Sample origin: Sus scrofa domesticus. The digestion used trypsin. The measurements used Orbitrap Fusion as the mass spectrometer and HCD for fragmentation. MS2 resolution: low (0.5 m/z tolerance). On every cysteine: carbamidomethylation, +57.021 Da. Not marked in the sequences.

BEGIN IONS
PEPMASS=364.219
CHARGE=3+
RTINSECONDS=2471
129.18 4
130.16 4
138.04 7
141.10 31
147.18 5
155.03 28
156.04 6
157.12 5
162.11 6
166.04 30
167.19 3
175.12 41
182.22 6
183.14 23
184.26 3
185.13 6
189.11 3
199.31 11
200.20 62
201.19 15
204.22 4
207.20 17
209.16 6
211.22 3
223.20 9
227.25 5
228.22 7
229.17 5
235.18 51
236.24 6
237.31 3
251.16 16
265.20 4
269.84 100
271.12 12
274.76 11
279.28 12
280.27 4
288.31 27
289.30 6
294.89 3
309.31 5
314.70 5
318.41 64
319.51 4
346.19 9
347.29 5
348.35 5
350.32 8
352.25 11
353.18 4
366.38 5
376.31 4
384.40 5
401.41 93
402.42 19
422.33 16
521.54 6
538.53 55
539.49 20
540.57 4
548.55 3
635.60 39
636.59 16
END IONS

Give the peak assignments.
y1+ (175.12) | y2+ (288.31) | y3+ (401.41) | y4+ (538.53) | y4++ (269.84) | y5+ (635.60) | y5++ (318.41) | y6+++ (251.16) | b2+ (228.22) | a2+ (200.20) | y4+ 13C (539.49) | y5+ 13C (636.59)

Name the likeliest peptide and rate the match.
NILDPHLLR (confidence 0.99)